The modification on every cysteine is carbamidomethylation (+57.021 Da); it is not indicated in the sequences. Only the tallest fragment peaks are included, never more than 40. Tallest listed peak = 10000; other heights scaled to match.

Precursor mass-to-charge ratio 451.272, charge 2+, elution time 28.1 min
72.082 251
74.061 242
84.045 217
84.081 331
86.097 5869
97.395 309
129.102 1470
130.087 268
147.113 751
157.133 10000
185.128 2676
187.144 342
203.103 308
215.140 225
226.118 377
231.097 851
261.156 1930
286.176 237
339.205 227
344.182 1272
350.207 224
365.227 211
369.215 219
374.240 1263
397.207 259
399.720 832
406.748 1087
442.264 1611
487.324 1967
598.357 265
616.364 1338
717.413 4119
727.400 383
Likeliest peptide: ALTELLNK - 0.98
Molecular formula: C40H72N10O13 | Backbone bonds with an ion: 6 of 7 | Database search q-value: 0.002 | Precursor neutral mass: 900.529 Da | Order not fixed by the main ion series: A1-L2
Peaks accounted for:
72.082 251 (unknown)
74.061 242 (immonium T)
84.045 217 (immonium E-H2O)
84.081 331 (immonium K-NH3)
86.097 5869 (immonium L/I)
97.395 309 (unknown)
129.102 1470 (y1-H2O)
130.087 268 (y1-NH3)
147.113 751 (y1)
157.133 10000 (a2)
185.128 2676 (b2)
187.144 342 (LT-CO internal)
203.103 308 (TE-CO internal)
215.140 225 (LT internal)
226.118 377 (unknown)
231.097 851 (TE internal)
261.156 1930 (y2)
286.176 237 (b3)
339.205 227 (unknown)
344.182 1272 (LTE internal)
350.207 224 (y6-H2O 2+)
365.227 211 (unknown)
369.215 219 (unknown)
374.240 1263 (y3)
397.207 259 (b4-H2O)
399.720 832 (unknown)
406.748 1087 (y7-H2O 2+)
442.264 1611 (precursor-H2O 2+)
487.324 1967 (y4)
598.357 265 (y5-H2O)
616.364 1338 (y5)
717.413 4119 (y6)
727.400 383 (unknown)

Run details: Recorded for this sample: material: salivary glands (mature females); extract: soluble protein, trypsin digest. The protease used was trypsin. MS instrument: Q Exactive Plus.